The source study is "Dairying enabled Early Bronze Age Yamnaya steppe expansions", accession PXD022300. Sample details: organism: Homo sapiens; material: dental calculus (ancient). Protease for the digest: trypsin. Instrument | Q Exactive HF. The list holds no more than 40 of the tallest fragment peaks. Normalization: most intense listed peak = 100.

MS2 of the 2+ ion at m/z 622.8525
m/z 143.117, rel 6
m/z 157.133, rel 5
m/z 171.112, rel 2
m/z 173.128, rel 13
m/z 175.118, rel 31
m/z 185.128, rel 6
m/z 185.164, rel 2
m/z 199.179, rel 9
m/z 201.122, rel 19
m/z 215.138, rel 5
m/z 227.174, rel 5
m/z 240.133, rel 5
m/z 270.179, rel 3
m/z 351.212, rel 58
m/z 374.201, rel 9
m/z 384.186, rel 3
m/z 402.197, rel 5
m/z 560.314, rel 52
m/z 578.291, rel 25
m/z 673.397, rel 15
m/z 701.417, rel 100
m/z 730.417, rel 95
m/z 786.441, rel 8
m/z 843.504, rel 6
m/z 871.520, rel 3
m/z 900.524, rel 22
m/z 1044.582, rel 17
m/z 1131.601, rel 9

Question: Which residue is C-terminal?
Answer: The residue is arginine (R).

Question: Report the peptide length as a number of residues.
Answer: Peptide length = 13 residues.

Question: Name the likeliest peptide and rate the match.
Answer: LSGSGIGIGIQSR - 0.99

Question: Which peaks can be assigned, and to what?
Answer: 175.118 (y1), 560.314 (y5), 673.397 (y6), 730.417 (y7), 843.504 (y8), 900.524 (y9), 1044.582 (y11), 1131.601 (y12), 201.122 (b2), 402.197 (b5), 240.133 (b3-H2O), 384.186 (b5-H2O), 173.128 (a2), 374.201 (a5), 143.117 (internal GI-CO), 171.112 (internal GI)

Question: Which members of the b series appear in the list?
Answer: b2 and b5.